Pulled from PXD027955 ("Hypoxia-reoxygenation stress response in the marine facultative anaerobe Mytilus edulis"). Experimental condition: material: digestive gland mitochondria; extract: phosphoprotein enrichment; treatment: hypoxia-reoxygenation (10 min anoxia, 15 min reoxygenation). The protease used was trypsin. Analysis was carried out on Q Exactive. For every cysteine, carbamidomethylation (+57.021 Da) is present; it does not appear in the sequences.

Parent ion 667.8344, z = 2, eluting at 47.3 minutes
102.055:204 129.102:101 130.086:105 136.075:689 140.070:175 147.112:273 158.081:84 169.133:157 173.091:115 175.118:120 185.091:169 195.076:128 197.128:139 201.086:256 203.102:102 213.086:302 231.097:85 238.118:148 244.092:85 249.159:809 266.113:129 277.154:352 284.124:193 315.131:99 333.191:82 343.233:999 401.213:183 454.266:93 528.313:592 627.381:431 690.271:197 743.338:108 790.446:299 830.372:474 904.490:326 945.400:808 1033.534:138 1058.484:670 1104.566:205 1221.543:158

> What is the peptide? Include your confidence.
ETAENYVGQPVK [99%]

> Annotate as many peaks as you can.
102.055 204 a1
129.102 101 y1-H2O
130.086 105 y1-NH3
136.075 689 Imm-Y
140.070 175 none
147.112 273 y1
158.081 84 none
169.133 157 internal PV-CO
173.091 115 internal TA
175.118 120 none
185.091 169 none
195.076 128 none
197.128 139 internal PV
201.086 256 internal AE
203.102 102 a2
213.086 302 b2-H2O
231.097 85 b2
238.118 148 none
244.092 85 internal EN
249.159 809 none
266.113 129 none
277.154 352 none
284.124 193 b3-H2O
315.131 99 internal AEN
333.191 82 none
343.233 999 y3
401.213 183 none
454.266 93 y4-NH3
528.313 592 y5
627.381 431 y6
690.271 197 b6-H2O
743.338 108 none
790.446 299 y7
830.372 474 none
904.490 326 y8
945.400 808 none
1033.534 138 y9
1058.484 670 none
1104.566 205 y10
1221.543 158 none

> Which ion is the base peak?
At m/z 343.233 the ion is y3, which denotes the last 3 residues (PVK), charge 1+.

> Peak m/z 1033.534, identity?
m/z 1033.534 corresponds to y9, i.e. the last 9 residues (ENYVGQPVK), charge 1+.

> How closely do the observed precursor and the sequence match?
Calculated m/z: 667.8330; error: +2.1 ppm.